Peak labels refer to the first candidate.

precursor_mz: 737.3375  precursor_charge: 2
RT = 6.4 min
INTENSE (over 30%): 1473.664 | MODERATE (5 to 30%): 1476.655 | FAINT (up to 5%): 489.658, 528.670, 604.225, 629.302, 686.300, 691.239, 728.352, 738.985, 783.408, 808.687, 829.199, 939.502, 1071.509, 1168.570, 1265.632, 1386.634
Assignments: 1473.664 prec, 1168.570 b12, 1265.632 b13, 1386.634 y14, 783.408 b7, 1071.509 b11, 629.302 y13++
Suggested sequence: SEQRPGKSSGGPPCS
Confidence: fairly high
Chemical formula: C58H96N20O23S
Monoisotopic mass: 1472.6678 Da
Error: -5.0 ppm
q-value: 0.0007
Organism: Mus musculus
Precursor neutral mass: 1472.660 Da
Order not fixed by the main ion series: Q3-K7, S8-G11, C14-S15

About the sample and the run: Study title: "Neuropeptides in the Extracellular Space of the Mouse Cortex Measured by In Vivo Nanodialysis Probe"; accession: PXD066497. Material from Mus musculus was analysed. Neuropeptides in the extracellular space of mouse primary somatosensory cortex were sampled in vivo with a membrane-free silicon nanodialysis probe and analysed by LC-MS (DDA-PASEF discovery, PRM-PASEF targeted). Somatosensory cortex tissue extracts were analysed by DDA to build a spectral library and to compare peptides with local mRNA expression. No protease step here; the peptides were measured undigested. The instrument was timsTOF Pro.